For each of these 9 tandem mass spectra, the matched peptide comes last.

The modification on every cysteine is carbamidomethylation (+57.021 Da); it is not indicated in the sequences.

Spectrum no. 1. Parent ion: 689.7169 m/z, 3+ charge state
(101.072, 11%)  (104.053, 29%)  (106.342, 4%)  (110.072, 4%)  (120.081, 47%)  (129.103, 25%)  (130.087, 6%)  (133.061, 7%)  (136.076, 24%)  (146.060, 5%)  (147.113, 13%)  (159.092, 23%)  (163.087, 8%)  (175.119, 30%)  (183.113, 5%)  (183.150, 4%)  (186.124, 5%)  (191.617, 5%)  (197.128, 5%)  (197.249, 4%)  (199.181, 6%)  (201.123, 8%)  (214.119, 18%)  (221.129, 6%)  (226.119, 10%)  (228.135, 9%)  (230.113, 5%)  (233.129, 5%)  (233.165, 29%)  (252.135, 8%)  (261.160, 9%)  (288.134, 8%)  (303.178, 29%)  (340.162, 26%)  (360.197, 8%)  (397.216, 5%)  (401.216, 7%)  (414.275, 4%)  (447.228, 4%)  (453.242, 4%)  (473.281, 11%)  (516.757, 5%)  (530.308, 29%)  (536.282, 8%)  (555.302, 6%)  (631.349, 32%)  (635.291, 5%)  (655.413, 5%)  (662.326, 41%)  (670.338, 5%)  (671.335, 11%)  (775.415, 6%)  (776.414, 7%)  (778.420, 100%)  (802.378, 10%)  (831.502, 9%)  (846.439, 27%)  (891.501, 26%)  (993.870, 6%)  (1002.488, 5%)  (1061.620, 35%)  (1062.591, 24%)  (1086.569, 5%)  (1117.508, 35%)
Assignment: VNPATAPQNIGLIFTGIANR [0.90]
Formula: C92H151N27O27
Share of listed intensity explained: 42%
Matched peaks: Q immonium at 101.072, F immonium at 120.081, y1 at 175.119, a2 at 186.124, b2 at 214.119, PQN internal at 340.162, y3 at 360.197, PQNI internal at 453.242, y4 at 473.281, y5 at 530.308, b6-H2O at 536.282, y6 at 631.349, y7 at 778.420, y8 at 891.501, y10 at 1061.620

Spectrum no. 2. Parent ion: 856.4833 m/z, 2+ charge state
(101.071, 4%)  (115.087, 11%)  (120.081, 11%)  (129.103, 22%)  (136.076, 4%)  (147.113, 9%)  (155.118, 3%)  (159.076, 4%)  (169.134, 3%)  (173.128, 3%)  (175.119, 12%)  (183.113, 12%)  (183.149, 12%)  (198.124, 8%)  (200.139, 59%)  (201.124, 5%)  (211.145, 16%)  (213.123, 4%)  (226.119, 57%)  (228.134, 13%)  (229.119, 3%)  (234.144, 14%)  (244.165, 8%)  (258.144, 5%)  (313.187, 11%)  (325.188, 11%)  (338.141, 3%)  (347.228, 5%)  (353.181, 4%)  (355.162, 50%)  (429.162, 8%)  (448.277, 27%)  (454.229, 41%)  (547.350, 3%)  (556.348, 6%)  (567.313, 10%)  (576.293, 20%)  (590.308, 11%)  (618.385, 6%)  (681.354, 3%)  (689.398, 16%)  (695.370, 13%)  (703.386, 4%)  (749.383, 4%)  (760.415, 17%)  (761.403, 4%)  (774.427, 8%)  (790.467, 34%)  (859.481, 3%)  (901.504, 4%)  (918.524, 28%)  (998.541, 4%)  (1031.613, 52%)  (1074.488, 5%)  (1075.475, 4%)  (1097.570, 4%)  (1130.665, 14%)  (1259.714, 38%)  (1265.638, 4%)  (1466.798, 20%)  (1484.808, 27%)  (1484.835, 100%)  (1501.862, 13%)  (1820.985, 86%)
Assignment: NIPQEVLQTAAVTLSK [0.99]
Formula: C75H130N20O25
Share of listed intensity explained: 68%
Matched peaks: Q immonium at 101.071, y1-H2O at 129.103, y1 at 147.113, VT-CO internal at 173.128, VT-H2O internal at 183.113, IP-CO internal at 183.149, PQ-CO internal at 198.124, a2 at 200.139, VT internal at 201.124, IP internal at 211.145, PQ internal at 226.119, b2 at 228.134, EV internal at 229.119, y2 at 234.144, b3 at 325.188, y3 at 347.228, PQE internal at 355.162, y4 at 448.277, PQEV internal at 454.229, y5 at 547.350, PQEVL internal at 567.313, y6 at 618.385, b6 at 681.354, PQEVLQ internal at 695.370, y8 at 790.467, y9-NH3 at 901.504, y9 at 918.524, y10 at 1031.613, y11 at 1130.665, y12 at 1259.714, y14-H2O at 1466.798, y14 at 1484.835

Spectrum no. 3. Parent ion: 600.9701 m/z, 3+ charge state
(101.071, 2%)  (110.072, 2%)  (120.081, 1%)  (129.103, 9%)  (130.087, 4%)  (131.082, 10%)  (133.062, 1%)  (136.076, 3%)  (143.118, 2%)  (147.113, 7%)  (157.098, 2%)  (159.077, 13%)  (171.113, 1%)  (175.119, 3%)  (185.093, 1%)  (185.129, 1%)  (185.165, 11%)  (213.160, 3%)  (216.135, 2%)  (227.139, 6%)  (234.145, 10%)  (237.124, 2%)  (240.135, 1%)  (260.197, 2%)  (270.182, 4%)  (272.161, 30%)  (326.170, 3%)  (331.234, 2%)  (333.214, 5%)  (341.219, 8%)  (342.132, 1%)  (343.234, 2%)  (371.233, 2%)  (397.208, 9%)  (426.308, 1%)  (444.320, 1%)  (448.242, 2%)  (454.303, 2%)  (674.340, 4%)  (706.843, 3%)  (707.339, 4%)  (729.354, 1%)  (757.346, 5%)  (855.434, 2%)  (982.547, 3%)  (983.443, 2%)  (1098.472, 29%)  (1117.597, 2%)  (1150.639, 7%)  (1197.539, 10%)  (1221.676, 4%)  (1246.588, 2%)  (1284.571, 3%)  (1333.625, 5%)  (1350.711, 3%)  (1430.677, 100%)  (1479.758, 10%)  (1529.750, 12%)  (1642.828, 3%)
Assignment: SALVPSASREEPEDVSK [0.99]
Formula: C75H125N21O30
Share of listed intensity explained: 64%
Matched peaks: y1-H2O at 129.103, y1-NH3 at 130.087, a2 at 131.082, y1 at 147.113, PS-CO internal at 157.098, b2 at 159.077, PS internal at 185.093, AL internal at 185.129, LV-CO internal at 185.165, LV internal at 213.160, y2-H2O at 216.135, y2 at 234.145, b3 at 272.161, y3 at 333.214, PED internal at 342.132, a4 at 343.234, b4 at 371.233, y4 at 448.242, y6 at 674.340, y13-H2O^2 at 706.843, y13-H2O^2 isotope at 707.339, y11 at 1246.588, y12 at 1333.625, y13 at 1430.677, y14 at 1529.750, y15 at 1642.828

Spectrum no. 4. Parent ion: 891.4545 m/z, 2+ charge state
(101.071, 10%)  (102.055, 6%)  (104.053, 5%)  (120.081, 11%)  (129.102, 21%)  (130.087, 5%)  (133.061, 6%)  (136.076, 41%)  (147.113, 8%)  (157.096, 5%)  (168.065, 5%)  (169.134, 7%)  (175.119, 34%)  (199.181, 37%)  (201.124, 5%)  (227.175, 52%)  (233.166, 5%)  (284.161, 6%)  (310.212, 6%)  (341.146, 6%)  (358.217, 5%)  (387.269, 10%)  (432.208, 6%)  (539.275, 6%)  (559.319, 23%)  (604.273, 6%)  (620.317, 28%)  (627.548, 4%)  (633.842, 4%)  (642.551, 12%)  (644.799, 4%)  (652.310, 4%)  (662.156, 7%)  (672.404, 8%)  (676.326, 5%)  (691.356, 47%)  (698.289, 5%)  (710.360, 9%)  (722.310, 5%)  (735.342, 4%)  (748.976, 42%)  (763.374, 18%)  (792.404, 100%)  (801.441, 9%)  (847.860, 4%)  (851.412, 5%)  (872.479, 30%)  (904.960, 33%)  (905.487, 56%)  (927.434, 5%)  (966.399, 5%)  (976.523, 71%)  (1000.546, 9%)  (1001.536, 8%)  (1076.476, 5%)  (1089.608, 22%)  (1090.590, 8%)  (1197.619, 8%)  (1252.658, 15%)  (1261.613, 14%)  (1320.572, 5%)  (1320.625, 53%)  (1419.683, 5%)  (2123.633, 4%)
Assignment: LLMYNM[Oxidation]QAEIGDIVR [0.90]
Formula: C77H128N20O24S2
Share of listed intensity explained: 29%
Matched peaks: Q immonium at 101.071, E immonium at 102.055, M immonium at 104.053, Y immonium at 136.076, y1 at 175.119, a2 at 199.181, b2 at 227.175, b3 at 358.217, y3 at 387.269, y5 at 559.319, y6 at 672.404, y7 at 801.441, y8 at 872.479, y9 at 1000.546, y11-CH4SO at 1197.619, y11 at 1261.613

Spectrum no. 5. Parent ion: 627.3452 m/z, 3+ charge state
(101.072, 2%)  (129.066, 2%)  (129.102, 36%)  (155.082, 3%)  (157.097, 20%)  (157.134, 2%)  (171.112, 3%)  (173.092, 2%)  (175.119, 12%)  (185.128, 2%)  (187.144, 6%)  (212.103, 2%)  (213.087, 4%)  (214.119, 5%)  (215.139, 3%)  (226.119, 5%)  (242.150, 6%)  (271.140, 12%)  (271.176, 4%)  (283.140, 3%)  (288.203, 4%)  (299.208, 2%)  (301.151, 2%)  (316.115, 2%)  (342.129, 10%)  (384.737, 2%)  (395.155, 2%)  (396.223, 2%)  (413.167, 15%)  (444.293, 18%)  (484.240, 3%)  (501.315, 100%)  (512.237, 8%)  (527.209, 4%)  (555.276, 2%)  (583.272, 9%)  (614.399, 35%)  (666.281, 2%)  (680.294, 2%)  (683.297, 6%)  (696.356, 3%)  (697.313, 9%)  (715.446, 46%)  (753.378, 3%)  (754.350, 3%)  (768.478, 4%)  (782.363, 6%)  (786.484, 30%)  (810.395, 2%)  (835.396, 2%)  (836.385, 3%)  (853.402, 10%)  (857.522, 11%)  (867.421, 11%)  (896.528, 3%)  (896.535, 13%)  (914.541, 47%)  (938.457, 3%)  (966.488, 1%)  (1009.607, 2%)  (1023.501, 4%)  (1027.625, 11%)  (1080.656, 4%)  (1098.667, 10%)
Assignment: GVNPDEAVALGAATLGGVLR [0.99]
Formula: C81H138N24O27
Share of listed intensity explained: 88%
Matched peaks: GA-CO internal at 101.072, GA internal at 129.066, a2 at 129.102, AT-H2O internal at 155.082, b2 at 157.097, AL-CO internal at 157.134, AV internal at 171.112, AT internal at 173.092, y1 at 175.119, AL internal at 185.128, TL-CO internal at 187.144, NP internal at 212.103, PD internal at 213.087, VN internal at 214.119, TL internal at 215.139, AVA internal at 242.150, b3 at 271.140, y2-NH3 at 271.176, y2 at 288.203, GAAT internal at 301.151, DEA internal at 316.115, PDE internal at 342.129, y8-H2O^2 at 384.737, PDEA internal at 413.167, y4 at 444.293, y5 at 501.315, PDEAV internal at 512.237, PDEAVA internal at 583.272, y6 at 614.399, b7 at 683.297, y7 at 715.446, y8-H2O at 768.478, b8 at 782.363, y8 at 786.484, b9-H2O at 835.396, b9-NH3 at 836.385, b9 at 853.402, y9 at 857.522, y10-H2O at 896.528, y10 at 914.541, b10 at 966.488, y11-H2O at 1009.607, b11 at 1023.501, y11 at 1027.625, y12-H2O at 1080.656, y12 at 1098.667

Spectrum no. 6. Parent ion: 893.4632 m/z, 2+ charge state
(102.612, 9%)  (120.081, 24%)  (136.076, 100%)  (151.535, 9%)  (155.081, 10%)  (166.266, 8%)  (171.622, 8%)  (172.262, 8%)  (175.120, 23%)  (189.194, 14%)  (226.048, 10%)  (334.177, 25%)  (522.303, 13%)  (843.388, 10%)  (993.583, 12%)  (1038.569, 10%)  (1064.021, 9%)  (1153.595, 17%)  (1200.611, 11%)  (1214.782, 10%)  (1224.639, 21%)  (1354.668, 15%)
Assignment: LGYVEADQFLQYALR [0.90]
Formula: C83H124N20O24
Share of listed intensity explained: 62%
Matched peaks: F immonium at 120.081, Y immonium at 136.076, y1 at 175.120, b3 at 334.177, y4 at 522.303, y8 at 1038.569, y9 at 1153.595, y10 at 1224.639

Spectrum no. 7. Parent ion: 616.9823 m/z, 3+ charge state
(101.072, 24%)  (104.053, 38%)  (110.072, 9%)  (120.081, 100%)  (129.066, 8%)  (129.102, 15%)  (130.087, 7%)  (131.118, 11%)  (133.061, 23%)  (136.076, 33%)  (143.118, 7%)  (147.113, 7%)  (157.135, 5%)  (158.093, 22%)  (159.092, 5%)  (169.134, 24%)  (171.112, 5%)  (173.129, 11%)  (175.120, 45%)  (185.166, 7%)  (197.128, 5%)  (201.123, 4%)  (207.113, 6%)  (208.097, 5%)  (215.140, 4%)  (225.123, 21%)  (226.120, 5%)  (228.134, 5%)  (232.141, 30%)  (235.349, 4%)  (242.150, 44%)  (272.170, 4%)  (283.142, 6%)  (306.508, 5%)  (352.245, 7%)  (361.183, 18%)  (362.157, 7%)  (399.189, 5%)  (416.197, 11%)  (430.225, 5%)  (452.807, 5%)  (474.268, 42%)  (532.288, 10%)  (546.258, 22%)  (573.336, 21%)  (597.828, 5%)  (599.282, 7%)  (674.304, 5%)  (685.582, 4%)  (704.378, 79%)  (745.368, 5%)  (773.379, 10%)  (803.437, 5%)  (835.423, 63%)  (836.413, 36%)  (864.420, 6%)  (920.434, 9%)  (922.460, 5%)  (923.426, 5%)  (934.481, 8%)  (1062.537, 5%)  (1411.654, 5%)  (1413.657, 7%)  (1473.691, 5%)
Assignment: LQPVSFDQVMMVLEGR [0.99]
Formula: C81H133N21O24S2
Share of listed intensity explained: 64%
Matched peaks: Q immonium at 101.072, M immonium at 104.053, F immonium at 120.081, y1-NH3 at 158.093, PV-CO internal at 169.134, y1 at 175.120, PV internal at 197.128, b2-NH3 at 225.123, QP internal at 226.120, QV internal at 228.134, y2 at 232.141, b2 at 242.150, y3 at 361.183, VMM internal at 362.157, y4 at 474.268, PVSFD internal at 546.258, y5 at 573.336, y6 at 704.378, y7 at 835.423, y8 at 934.481, y9 at 1062.537, y12 at 1411.654

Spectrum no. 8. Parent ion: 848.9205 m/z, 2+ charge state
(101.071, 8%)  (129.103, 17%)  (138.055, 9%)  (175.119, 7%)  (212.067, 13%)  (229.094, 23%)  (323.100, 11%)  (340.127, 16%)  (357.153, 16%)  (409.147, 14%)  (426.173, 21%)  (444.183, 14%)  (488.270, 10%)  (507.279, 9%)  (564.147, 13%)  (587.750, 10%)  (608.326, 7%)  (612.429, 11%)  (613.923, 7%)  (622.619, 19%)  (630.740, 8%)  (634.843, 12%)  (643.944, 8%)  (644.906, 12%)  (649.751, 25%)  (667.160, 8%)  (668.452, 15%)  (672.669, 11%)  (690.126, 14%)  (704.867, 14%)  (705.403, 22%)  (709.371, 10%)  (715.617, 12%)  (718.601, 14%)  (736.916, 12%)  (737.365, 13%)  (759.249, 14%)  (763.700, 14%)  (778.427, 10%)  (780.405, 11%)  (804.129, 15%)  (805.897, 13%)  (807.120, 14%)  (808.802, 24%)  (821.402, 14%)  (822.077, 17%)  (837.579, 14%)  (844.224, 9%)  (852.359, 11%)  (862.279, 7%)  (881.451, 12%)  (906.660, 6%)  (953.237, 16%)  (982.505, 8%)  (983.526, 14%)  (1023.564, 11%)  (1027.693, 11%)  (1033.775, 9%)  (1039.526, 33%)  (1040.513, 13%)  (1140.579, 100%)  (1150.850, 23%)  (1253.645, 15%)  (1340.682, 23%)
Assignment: NNQSITGTTATTTSTAK [0.99]
Formula: C67H117N21O30
Share of listed intensity explained: 38%
Matched peaks: Q immonium at 101.071, y1-H2O at 129.103, b2-NH3 at 212.067, b2 at 229.094, b3-NH3 at 340.127, b3 at 357.153, b4-H2O at 426.173, b4 at 444.183, y5 at 507.279, y6 at 608.326, y7 at 709.371, y8 at 780.405, y9 at 881.451, y10 at 982.505, y11 at 1039.526, y12 at 1140.579, y13 at 1253.645, y14 at 1340.682

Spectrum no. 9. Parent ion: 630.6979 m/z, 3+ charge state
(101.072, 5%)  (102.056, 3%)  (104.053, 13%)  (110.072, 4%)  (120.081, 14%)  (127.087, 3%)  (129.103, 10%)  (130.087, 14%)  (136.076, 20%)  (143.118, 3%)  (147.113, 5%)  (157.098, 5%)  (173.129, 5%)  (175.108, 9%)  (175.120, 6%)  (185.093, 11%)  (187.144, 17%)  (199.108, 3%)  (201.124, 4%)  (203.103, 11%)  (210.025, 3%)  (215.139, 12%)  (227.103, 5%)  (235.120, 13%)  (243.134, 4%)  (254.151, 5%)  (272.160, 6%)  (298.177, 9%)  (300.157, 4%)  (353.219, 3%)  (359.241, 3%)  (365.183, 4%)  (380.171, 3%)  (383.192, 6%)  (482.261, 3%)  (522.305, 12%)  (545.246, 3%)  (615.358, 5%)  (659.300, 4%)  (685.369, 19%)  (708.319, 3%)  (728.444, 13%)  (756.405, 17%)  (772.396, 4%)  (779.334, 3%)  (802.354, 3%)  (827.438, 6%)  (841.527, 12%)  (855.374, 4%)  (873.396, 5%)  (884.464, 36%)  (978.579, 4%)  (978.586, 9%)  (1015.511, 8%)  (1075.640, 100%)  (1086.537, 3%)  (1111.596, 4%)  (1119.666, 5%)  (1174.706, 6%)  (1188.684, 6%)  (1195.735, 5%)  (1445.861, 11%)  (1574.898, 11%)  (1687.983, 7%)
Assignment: TTLEGLTVPHIINIVNR [0.99]
Formula: C84H144N24O25
Share of listed intensity explained: 42%
Matched peaks: E immonium at 102.056, H immonium at 110.072, a2 at 175.108, y1 at 175.120, b2-H2O at 185.093, b2 at 203.103, GLT-H2O internal at 254.151, GLT internal at 272.160, b3-H2O at 298.177, LEG internal at 300.157, y5 at 615.358, y6 at 728.444, y7 at 841.527, y8 at 978.586, y9 at 1075.640, y10 at 1174.706, y13 at 1445.861, y14 at 1574.898, y15 at 1687.983

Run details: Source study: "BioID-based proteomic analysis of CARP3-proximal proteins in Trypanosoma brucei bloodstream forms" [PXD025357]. Organism of origin: Trypanosoma brucei. For digestion, trypsin was used. Instrument of acquisition: Q Exactive. Fragment m/z values are singly charged equivalents where a charge could be assigned, and as recorded otherwise.